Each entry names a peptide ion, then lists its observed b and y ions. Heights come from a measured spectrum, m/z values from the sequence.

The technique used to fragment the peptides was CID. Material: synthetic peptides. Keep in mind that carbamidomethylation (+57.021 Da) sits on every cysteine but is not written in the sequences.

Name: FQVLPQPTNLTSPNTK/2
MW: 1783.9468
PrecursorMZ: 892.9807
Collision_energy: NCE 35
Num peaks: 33
276.134 9 b2
362.203 1 y3
375.203 19 b3
459.256 5 y4
488.259 14 y9++
488.287 14 b4
536.785 1 y10++
546.288 3 y5
585.340 1 b5
647.336 3 y6
649.341 15 y12++
705.883 12 y13++
713.398 6 b6
755.417 3 y14++
760.420 2 y7
810.451 1 b7
819.446 1 y15++
874.463 3 y8
911.499 1 b8
975.511 1 y9
1025.542 1 b9
1072.563 21 y10
1138.625 2 b10
1200.622 2 y11
1239.673 3 b11
1297.675 100 y12
1326.705 5 b12
1410.759 10 y13
1423.758 1 b13
1509.827 4 y14
1537.801 1 b14
1637.886 1 y15
1638.849 1 b15

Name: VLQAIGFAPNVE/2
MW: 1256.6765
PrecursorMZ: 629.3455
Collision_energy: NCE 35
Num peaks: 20
213.160 1 b2
247.129 2 y2
341.218 5 b3
361.172 1 y3
412.255 11 b4
458.225 41 y4
525.340 68 b5
529.262 100 y5
582.361 5 b6
676.330 5 y6
729.429 93 b7
733.352 97 y7
800.466 39 b8
846.436 8 y8
897.519 2 b9
917.473 5 y9
1011.562 6 b10
1045.531 2 y10
1110.631 16 b11
1158.615 1 y11

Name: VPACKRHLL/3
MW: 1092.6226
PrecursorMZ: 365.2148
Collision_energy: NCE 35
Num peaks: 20
132.102 1 y1
197.128 1 b2
245.186 1 y2
268.166 1 b3
278.649 1 b5++
333.724 1 y5++
356.700 1 b6++
382.245 1 y3
413.739 1 y6++
425.229 1 b7++
428.196 1 b4
449.258 10 y7++
481.771 4 b8++
497.784 100 y8++
538.346 1 y4
556.291 1 b5
666.441 1 y5
712.392 1 b6
826.472 1 y6
897.509 1 y7

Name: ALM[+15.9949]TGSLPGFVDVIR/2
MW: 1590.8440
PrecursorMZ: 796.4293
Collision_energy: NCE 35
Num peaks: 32
288.203 1 y2
332.164 2 b3
387.271 2 y3
403.232 1 y7++
433.212 2 b4
451.758 1 y8++
490.233 3 b5
502.298 7 y4
508.300 1 y9++
551.816 1 y10++
577.265 4 b6
580.327 1 y11++
601.367 7 y5
630.851 1 y12++
690.349 19 b7
704.369 6 y13++
748.435 2 y6
760.911 1 y14++
787.402 1 b8
805.457 3 y7
844.423 1 b9
902.509 100 y8
991.492 3 b10
1015.594 15 y9
1090.560 4 b11
1102.625 11 y10
1159.647 8 y11
1205.587 1 b12
1260.695 9 y12
1304.656 1 b13
1407.730 1 y13
1417.740 2 b14

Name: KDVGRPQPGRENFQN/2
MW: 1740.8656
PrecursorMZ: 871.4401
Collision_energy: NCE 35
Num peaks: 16
439.746 1 b8++
546.307 2 b10++
556.320 4 b5
610.828 6 b11++
651.273 1 y5
653.373 1 b6
700.345 1 y12++
741.384 35 b13++
749.879 100 y13++
781.432 4 b7
805.413 11 b14++
807.374 11 y6
807.393 11 y14++
961.449 2 y8
1091.607 2 b10
1186.560 9 y10

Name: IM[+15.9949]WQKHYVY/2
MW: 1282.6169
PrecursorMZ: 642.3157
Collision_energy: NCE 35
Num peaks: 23
182.081 1 y1
261.127 6 b2
281.150 6 y2
352.183 1 b5++
355.187 1 y5++
419.216 1 y6++
420.713 1 b6++
444.213 2 y3
447.206 4 b3
502.245 37 b7++
512.256 5 y7++
551.779 100 b8++
575.265 3 b4
581.272 5 y4
585.774 6 y8++
703.360 1 b5
709.367 4 y5
837.425 2 y6
840.419 3 b6
1003.482 5 b7
1023.505 11 y7
1102.550 4 b8
1170.540 1 y8

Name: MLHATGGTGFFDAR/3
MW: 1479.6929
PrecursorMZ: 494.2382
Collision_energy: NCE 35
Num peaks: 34
175.119 1 y1
227.118 1 b4++
245.132 2 b2
246.156 46 y2
254.629 18 y4++
306.152 1 b6++
328.164 24 y5++
356.674 15 y6++
361.183 32 y3
382.191 3 b3
385.187 6 b8++
407.198 13 y7++
413.697 9 b9++
435.709 1 y8++
453.228 1 b4
464.220 16 y9++
487.232 15 b10++
508.251 100 y4
550.262 1 y11++
554.276 1 b5
560.766 11 b11++
611.297 4 b6
618.279 25 b12++
655.320 26 y5
668.318 3 b7
675.333 1 y13++
712.341 12 y6
769.366 13 b8
813.389 1 y7
826.388 14 b9
870.410 1 y8
927.432 1 y9
973.456 6 b10
1120.524 1 b11

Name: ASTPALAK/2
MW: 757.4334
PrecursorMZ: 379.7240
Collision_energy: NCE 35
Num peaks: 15
147.113 4 y1
159.076 29 b2
218.150 2 y2
250.166 1 y5++
260.124 6 b3
300.689 30 y6++
344.205 19 y7++
357.177 15 b4
402.271 3 y4
428.214 3 b5
499.324 60 y5
541.298 3 b6
600.372 100 y6
612.335 5 b7
687.404 4 y7

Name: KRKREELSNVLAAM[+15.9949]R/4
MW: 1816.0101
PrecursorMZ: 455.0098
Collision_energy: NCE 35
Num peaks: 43
143.105 1 b2++
161.581 1 y2++
175.119 1 y1
197.099 1 y3++
232.618 5 y4++
233.486 1 b5+++
276.500 1 b6+++
285.203 1 b2
289.160 10 y5++
314.194 1 b7+++
322.154 2 y2
338.694 1 y6++
349.725 1 b5++
381.219 3 b9+++
393.191 12 y3
395.716 3 y7++
413.298 1 b3
414.242 42 b10+++
414.246 42 b6++
439.232 3 y8++
451.937 1 b11+++
464.229 52 y4
468.914 1 y12+++
470.788 1 b7++
475.616 35 b12+++
495.774 1 y9++
499.295 2 b13+++
514.304 1 b8++
548.307 2 b14+++
560.295 1 y10++
563.646 2 y14+++
571.325 11 b9++
577.313 11 y5
620.860 100 b10++
676.381 1 y6
677.402 11 b11++
698.442 1 b5
702.867 1 y12++
712.920 1 b12++
748.439 1 b13++
790.424 1 y7
827.485 1 b6
1027.601 1 b8

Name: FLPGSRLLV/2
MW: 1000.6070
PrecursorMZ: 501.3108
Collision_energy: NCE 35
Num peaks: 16
231.170 1 y2
261.160 9 b2
329.687 1 b6++
344.254 1 y3
358.213 1 b3
371.235 100 y7++
415.234 1 b4
427.777 1 y8++
442.771 4 b8++
587.388 1 y5
644.409 1 y6
658.367 1 b6
741.462 26 y7
771.451 1 b7
854.546 1 y8
884.535 1 b8

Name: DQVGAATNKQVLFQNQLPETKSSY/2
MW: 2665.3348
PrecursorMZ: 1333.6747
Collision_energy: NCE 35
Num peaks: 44
400.183 1 b4
471.220 1 b5
484.240 7 y4
542.257 2 b6
585.288 19 y5
613.330 1 b12++
643.305 3 b7
686.865 1 b13++
714.330 3 y6
721.352 1 y12++
757.348 3 b8
811.383 100 y7
827.428 1 y14++
871.945 1 b16++
885.442 4 b9
891.457 1 y15++
924.467 19 y8
928.487 2 b17++
955.505 2 y16++
1012.526 2 y17++
1013.501 14 b10
1041.534 1 b19++
1052.526 4 y9
1098.568 11 y19++
1112.569 21 b11
1134.087 4 y20++
1156.106 2 b21++
1166.569 19 y10
1199.622 12 b22++
1212.132 16 y22++
1225.654 22 b12
1243.138 3 b23++
1294.627 15 y11
1372.722 10 b13
1441.696 31 y12
1500.781 9 b14
1554.780 29 y13
1614.823 7 b15
1653.848 11 y14
1742.882 10 b16
1781.907 8 y15
1855.966 42 b17
1910.002 4 y16
1953.019 1 b18